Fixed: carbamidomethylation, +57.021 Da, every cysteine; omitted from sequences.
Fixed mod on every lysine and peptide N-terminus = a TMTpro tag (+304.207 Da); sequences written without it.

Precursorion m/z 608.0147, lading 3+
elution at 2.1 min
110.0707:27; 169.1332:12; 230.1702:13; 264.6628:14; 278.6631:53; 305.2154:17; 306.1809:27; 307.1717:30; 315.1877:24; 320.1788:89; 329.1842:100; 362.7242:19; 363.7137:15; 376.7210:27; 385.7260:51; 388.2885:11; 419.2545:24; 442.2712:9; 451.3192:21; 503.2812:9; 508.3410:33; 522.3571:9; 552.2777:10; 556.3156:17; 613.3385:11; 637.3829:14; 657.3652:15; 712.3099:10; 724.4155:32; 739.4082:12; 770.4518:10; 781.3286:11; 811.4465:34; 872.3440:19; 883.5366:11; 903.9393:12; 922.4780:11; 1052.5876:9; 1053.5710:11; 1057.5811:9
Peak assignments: [(451.32, "y1 +K"), (508.34, "y2 +G"), (637.38, "y3 +E"), (724.42, "y4 +S"), (811.45, "y5 +S"), (1052.59, "y7 +LQ"), (419.25, "b1 +N"), (556.32, "b2 +H"), (278.66, "b2++"), (657.37, "b3 +T"), (329.18, "b3++"), (770.45, "b4 +L"), (385.73, "b4++"), (883.54, "b5 +L"), (442.27, "b5++"), (922.48, "y6-NH3"), (320.18, "b3-H2O++"), (376.72, "b4-H2O++"), (110.07, "immonium H"), (305.22, "whole tag")]
Candidate sequences:
  NHTLLQSSEGK (prob. 0.99)
PTMs: only the fixed ones
Mass error: -1.0 ppm
Source protein: Sacsin (SACS, Q9NZJ4)
Protein positions: 1138-1148
Organism: Homo sapiens
Neutral mass: 1821.022 Da
Stretches of unproven order: none

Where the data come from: Derived from Homo sapiens. Post-mortem spinal cord tissue from C9orf72 ALS patients treated with the antisense oligonucleotide BIIB078, untreated C9orf72 ALS cases and controls was profiled by global proteomics to assess target engagement and proteome changes. Samples were TMT-multiplexed in two batches, each fractionated offline by high-pH reversed-phase chromatography. Sample conditions: run type: fraction series; material: spinal cord tissue; extract: high-pH reversed-phase peptide fraction; fraction: 87. The proteins had been digested by trypsin. Fragment spectra were generated by HCD and measured on Orbitrap Astral.